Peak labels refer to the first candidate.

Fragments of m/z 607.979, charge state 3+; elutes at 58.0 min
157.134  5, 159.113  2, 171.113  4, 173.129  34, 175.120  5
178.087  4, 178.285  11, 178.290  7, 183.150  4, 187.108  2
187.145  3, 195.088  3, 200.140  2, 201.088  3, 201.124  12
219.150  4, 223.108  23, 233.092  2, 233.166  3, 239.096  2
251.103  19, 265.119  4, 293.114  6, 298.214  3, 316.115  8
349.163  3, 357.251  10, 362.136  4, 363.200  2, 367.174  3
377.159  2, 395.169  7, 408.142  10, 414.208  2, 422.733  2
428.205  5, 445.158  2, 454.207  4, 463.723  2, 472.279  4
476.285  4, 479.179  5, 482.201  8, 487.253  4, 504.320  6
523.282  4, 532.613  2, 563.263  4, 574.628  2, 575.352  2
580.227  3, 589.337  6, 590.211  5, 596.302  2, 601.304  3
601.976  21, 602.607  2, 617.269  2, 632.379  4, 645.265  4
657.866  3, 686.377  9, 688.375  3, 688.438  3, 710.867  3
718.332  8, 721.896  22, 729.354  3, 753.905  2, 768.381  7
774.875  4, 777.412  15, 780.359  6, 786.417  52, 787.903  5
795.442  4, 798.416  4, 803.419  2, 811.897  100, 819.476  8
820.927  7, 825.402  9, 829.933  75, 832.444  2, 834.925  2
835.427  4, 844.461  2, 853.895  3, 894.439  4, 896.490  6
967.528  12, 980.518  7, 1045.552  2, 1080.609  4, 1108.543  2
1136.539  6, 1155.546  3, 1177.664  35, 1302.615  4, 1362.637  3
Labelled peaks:
357.251  y3+ +PLK
504.320  y4+ +F
632.379  y5+ +Q
795.442  y6+ +Y
896.490  y7+ +T
967.528  y8+ +A
1080.609  y9+ +I
1177.664  y10+ +P
589.337  y10++
657.866  y11++ +H
686.377  y12++ +G
721.896  y13++ +A
786.417  y14++ +E
829.933  y15++ +S
251.103  b2+ +YS
645.265  b6+
428.205  b8++ +PI
463.723  b9++ +A
777.412  y14-H2O++
820.927  y15-H2O++
233.092  b2-H2O+
362.136  b3-H2O+
223.108  a2+
617.269  a6+
601.976  precursor-H2O+++
195.088  int GH
201.088  int EA
265.119  int TY
395.169  int EAGH
Best hit: YSEAGHPIATYQFPLK
Confidence: 0.99
Modified residues: none; Theoretical neutral mass: 1820.9097 Da; Bond coverage: 13 of 15; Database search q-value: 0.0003; From protein: Evolved beta-galactosidase subunit alpha (ebgA, P06864); Species: Escherichia coli; Precursor neutral mass: 1820.915 Da

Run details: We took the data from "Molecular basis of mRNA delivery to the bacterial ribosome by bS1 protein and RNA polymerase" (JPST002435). Sample: Escherichia coli. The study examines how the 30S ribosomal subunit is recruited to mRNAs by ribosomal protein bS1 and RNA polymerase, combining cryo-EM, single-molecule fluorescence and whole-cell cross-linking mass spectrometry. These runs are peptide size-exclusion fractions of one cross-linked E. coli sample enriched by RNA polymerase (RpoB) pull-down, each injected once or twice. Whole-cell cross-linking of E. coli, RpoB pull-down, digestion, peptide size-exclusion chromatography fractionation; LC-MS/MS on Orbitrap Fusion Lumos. The digest was prepared with trypsin. MS/MS on Orbitrap Fusion Lumos, fragmentation by HCD.